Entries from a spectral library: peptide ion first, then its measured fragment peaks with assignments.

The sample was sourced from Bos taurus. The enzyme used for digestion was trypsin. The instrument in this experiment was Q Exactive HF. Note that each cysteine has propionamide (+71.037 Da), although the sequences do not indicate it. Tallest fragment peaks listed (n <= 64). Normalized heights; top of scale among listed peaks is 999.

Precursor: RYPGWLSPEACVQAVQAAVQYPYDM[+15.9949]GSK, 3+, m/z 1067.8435
813.344:999 [y7]
976.396:675 [y8]
815.393:613 [b14^2+]
1274.563:479 [y11]
749.341:391 [y7-64]
860.437:390 [b7]
1203.550:353 [y10]
964.471:345 [b17^2+]
1157.573:324 [b10]
773.408:309 [b6]
1430.691:300 [b12]
1087.437:270 [y9-17]
1104.473:269 [y9]
320.171:240 [b2]
1629.779:240 [b14]
912.414:227
864.923:216 [b15^2+]
1473.673:212 [y13]
999.990:210 [b18^2+]
1431.662:204
299.169:202 [int. VQA]
1000.479:197
1345.585:195 [y12]
780.369:192
1332.622:188
1172.541:183
1139.535:180 [y10-64]
1204.538:170
1728.829:162 [b15]
438.202:161 [y4]
1226.586:152
1558.709:149
1049.515:144 [b19^2+]
938.922:139
1530.710:138
822.898:136
1346.617:129
228.133:120 [int. VQ]
956.985:119
840.145:119
341.158:113 [int. PGW]
Confidence: 0.99

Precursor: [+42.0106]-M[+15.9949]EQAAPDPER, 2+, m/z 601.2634
401.215:999 [y3]
190.053:930 [b1]
613.296:884 [y5]
684.325:452 [y6]
755.366:405 [y7]
518.188:382 [b4]
212.968:360
86.097:350
129.102:329
311.135:312
175.118:234 [y1]
240.097:217 [int. EQ-18]
147.112:190
84.081:185
1012.460:180 [y9]
102.055:179 [imm. E]
98.060:175
258.107:172 [int. EQ]
143.118:171
583.320:167
756.357:163
447.151:151 [b3]
84.045:147 [imm. E-18]
941.471:146
485.285:129
643.582:119
530.248:117
114.048:106
Confidence: 0.99

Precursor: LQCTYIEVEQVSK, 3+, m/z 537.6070
763.433:999
480.780:844
136.075:766 [imm. Y]
863.500:655
818.423:563 [y7]
862.501:553
211.143:528
480.281:497
169.132:439
175.119:402
689.377:390 [y6]
212.978:352
183.149:351
129.102:328 [y1-18]
299.061:325
234.144:316 [y2]
590.314:314 [y5]
120.081:290
197.128:269
147.112:262 [y1]
676.395:248
242.149:241 [b2]
357.174:221 [int. VEQ]
201.123:203
476.279:200
240.097:183
680.310:182 [b5]
412.215:172
960.545:172
466.762:166
421.150:164
284.160:159
461.271:151 [y4]
800.412:147 [y7-18]
229.117:146
416.036:143
130.086:142 [y1-17]
462.767:141
444.244:132 [y4-17]
801.428:128
662.298:126 [b5-18]
258.109:123
243.135:122
471.773:115
183.113:114
371.182:112
362.617:110
294.764:109
333.213:108 [y3]
125.652:104
303.556:101
183.507:96
132.015:96
Confidence: 0.99